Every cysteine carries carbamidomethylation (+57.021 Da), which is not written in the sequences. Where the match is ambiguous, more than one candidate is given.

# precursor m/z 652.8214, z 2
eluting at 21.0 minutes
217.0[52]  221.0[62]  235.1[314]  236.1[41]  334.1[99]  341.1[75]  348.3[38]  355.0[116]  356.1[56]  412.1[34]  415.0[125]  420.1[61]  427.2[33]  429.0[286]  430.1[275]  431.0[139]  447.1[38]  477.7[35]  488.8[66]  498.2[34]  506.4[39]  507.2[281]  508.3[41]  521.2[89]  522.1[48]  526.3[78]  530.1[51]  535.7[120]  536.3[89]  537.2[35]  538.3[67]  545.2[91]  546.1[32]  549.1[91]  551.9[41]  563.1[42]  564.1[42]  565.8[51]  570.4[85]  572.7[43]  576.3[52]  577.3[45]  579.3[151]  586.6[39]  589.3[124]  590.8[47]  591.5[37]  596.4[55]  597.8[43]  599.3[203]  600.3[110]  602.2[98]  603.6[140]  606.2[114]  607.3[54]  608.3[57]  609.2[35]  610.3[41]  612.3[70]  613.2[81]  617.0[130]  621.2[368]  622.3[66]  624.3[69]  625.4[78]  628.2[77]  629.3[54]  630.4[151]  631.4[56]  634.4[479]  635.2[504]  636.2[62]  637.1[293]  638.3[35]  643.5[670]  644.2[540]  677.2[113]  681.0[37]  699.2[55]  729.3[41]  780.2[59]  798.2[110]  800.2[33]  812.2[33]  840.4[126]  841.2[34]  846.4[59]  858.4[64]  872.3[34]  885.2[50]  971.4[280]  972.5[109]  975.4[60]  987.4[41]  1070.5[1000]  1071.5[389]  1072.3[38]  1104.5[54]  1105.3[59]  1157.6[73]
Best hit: VTEENRELVSE
Confidence: near certain
Chemical formula: C53H89N15O23 | Monoisotopic mass: 1303.6256 Da | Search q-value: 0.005 | Source protein: Thrombospondin-1 (Thbs1, P35441) | Location: 301-311 | Precursor neutral mass: 1303.628 Da | Cleavage: one end was not made by the enzyme | Residues whose order the peaks leave open: N5-R6
Assigned peaks:
m/z 235.1: y2+
m/z 334.1: y3+
m/z 447.1: y4+
m/z 576.3: y5+
m/z 846.4: y7+
m/z 975.4: y8+
m/z 1104.5: y9+
m/z 603.6: y10++
m/z 729.3: b6+
m/z 858.4: b7+
m/z 971.4: b8+
m/z 1070.5: b9+
m/z 1157.6: b10+
m/z 579.3: b10++
m/z 840.4: b7-H2O+
m/z 643.5: precursor-H2O++
m/z 972.5: b8+ M+1
m/z 1071.5: b9+ M+1

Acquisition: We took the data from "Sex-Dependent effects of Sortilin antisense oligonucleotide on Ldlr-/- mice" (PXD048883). Species of origin: Mus musculus. Recorded for this sample: material: aortic arch; genotype: Ldlr knockout; medium: high-fat diet; time: 15 weeks of treatment; treatment: control antisense oligonucleotide (ASO-CT). Peptides were produced with trypsin as the protease. The measurements used Orbitrap Fusion Lumos as the mass spectrometer and CID for fragmentation. Fragments were measured at unit resolution, so match them within 0.5 m/z.